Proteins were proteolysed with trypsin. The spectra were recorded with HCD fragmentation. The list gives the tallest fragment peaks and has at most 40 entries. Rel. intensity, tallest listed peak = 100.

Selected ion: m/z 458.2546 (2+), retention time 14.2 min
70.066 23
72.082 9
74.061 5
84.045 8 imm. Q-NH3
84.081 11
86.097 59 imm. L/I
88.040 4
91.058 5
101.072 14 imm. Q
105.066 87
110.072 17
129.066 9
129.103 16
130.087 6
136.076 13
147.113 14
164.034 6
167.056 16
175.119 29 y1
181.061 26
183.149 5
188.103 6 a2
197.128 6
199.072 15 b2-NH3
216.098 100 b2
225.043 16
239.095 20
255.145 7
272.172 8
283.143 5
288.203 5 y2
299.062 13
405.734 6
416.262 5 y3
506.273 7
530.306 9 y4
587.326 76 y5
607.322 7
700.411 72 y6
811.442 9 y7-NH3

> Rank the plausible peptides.
SQIGNQLR
Chance of being right: 99%

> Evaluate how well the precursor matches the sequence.
Theory gives m/z 458.2540; the error is then +1.4 ppm.

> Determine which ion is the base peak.
m/z 216.098, ion b2, the first 2 residues (SQ), charge 1+.